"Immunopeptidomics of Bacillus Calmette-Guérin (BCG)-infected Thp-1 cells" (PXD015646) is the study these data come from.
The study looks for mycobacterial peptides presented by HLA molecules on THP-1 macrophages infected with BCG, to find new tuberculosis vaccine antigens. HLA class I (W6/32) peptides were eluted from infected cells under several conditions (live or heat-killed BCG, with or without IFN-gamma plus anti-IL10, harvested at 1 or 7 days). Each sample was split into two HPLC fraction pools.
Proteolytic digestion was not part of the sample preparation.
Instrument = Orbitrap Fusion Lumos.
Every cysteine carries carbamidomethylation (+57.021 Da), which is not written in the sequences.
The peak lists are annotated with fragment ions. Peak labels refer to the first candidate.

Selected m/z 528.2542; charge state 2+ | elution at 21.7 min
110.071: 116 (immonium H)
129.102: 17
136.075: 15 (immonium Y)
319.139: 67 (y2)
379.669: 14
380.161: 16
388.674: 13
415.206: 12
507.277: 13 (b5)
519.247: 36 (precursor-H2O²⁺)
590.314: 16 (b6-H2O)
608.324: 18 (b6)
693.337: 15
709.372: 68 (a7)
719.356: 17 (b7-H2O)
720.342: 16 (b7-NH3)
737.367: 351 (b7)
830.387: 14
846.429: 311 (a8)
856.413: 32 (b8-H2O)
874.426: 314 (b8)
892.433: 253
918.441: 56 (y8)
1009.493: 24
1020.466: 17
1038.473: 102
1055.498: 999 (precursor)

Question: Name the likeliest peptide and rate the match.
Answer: HGRGVTEHY
ID confidence: 99%

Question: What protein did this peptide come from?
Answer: Serine palmitoyltransferase 1 (SPTLC1, O15269, Homo sapiens), residues 285 to 293.

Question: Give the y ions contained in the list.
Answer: y2 and y8.

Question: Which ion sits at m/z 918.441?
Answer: The peak at m/z 918.441 is y8: the last 8 residues (GRGVTEHY), charge 1+.